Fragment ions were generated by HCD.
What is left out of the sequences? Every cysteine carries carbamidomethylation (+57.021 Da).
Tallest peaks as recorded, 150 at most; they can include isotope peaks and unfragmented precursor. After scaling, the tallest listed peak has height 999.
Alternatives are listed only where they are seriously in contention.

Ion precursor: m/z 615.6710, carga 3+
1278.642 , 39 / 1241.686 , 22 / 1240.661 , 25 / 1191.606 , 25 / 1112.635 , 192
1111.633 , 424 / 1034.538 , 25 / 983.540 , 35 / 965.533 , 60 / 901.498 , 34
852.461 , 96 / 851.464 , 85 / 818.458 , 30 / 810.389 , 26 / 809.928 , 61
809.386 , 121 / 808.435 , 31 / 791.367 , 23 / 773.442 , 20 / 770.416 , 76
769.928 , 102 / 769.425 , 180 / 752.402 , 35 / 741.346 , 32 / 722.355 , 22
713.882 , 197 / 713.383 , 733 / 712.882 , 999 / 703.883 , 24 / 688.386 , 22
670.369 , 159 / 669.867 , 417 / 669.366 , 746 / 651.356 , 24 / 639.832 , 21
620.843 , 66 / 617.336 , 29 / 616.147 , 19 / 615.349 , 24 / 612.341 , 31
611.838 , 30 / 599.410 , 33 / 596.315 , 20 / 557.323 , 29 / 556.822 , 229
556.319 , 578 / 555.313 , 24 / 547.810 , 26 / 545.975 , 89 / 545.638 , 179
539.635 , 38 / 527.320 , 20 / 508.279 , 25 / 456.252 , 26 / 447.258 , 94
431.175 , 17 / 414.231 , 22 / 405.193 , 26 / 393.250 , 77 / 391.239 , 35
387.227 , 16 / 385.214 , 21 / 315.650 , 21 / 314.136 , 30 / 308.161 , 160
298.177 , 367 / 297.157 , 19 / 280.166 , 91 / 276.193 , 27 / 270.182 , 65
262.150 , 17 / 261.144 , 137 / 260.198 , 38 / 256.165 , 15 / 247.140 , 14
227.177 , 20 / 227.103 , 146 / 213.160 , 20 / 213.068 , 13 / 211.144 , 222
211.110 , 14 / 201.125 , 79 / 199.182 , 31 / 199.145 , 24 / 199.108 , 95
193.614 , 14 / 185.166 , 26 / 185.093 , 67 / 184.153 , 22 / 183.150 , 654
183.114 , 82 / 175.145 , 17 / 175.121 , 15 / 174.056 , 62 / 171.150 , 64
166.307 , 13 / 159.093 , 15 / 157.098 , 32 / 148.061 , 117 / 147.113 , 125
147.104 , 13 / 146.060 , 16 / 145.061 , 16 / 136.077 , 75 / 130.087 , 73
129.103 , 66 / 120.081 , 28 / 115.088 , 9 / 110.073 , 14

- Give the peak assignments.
  y1-H2O 129.10
y1-NH3 130.09
y1 147.11
internal SP-CO 157.10
a2 183.11
internal PI-CO 183.15
internal PI-CO iso1 184.15
internal SP 185.09
internal PE-CO 199.11
internal IS 201.13
b2 211.11
internal PI 211.14
internal PE 227.10
y2 260.20
a3 280.17
internal PIS 298.18
b3 308.16
internal SPE 314.14
y6^2 387.23
y3 391.24
b5 508.28
y14^3 545.64
y14^3 iso1 545.98
y9-NH3^2 547.81
y9^2 556.32
y9^2 iso1 556.82
y9^2 iso2 557.32
y10-H2O^2 611.84
y10-H2O^2 iso1 612.34
y5 617.34
y10^2 620.84
y11^2 669.37
y11^2 iso1 669.87
y11^2 iso2 670.37
y12-H2O^2 703.88
y12^2 712.88
y12^2 iso1 713.38
y12^2 iso2 713.88
y13^2 769.43
y13^2 iso1 769.93
y6 773.44
y7 901.50
y9 1111.63
y9 iso1 1112.64
y10 1240.66

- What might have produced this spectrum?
  (pyro)-QVPISPEPLQRPEMLK
Est. probability: 0.99